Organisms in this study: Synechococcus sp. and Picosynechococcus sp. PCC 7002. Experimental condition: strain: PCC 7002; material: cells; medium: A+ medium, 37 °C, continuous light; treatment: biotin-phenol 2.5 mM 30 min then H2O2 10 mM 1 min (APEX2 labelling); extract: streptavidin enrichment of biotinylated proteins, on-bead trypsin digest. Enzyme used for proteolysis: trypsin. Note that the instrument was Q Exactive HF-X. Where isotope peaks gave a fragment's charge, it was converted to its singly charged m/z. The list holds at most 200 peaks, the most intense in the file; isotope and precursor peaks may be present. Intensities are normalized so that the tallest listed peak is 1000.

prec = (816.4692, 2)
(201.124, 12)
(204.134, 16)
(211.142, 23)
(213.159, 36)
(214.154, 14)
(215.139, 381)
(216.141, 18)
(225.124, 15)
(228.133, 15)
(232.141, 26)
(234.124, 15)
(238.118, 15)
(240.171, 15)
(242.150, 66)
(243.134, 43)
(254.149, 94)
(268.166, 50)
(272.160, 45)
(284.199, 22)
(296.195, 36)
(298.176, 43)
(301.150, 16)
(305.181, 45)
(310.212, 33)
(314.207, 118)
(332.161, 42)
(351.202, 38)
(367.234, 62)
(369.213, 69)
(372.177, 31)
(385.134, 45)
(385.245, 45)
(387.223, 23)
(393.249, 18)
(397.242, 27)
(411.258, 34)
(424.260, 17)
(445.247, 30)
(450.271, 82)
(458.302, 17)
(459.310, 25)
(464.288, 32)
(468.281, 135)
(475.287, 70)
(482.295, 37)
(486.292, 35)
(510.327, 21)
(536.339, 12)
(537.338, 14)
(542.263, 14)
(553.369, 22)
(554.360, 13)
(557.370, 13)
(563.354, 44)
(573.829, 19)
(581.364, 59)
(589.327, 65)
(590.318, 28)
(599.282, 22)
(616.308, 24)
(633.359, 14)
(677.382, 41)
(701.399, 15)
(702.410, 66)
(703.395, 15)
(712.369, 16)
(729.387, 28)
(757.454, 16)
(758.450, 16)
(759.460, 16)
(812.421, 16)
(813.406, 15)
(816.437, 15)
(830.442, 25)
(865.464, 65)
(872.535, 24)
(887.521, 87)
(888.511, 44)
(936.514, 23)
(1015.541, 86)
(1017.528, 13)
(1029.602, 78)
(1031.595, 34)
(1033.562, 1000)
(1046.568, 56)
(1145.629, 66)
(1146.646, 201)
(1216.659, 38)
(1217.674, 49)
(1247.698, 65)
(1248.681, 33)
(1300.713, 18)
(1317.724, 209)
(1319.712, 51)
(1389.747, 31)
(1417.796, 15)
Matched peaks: {"204.13": "y2", "211.14": "int. LP", "213.16": "int. LV", "215.14": "b2", "216.14": "b2 isotope", "228.13": "int. LN", "254.15": "int. VAT-H2O", "272.16": "int. VAT", "296.20": "b3-H2O", "305.18": "y3", "314.21": "b3", "332.16": "int. PAY", "367.23": "b4-H2O", "385.25": "b4", "445.25": "int. LPAY", "468.28": "b5-H2O", "475.29": "y5", "486.29": "b5", "573.83": "y11++", "581.36": "b6-H2O", "589.33": "y6", "616.31": "int. PAYLNG", "702.41": "y7", "865.46": "y8", "936.51": "y9", "1015.54": "y10-H2O", "1033.56": "y10", "1146.65": "y11", "1247.70": "y12", "1300.71": "y13-H2O", "1417.80": "y14"}
First choice: TLVATLPAYLNGLTGK
Est. probability: 98%
Chemical formula: C75H126N18O22; Mass error: -3.4 ppm; Explained intensity: 58%; Precursor neutral mass: 1630.924 Da; Order not fixed by the main ion series: T1-L2, G12-L13, G15-K16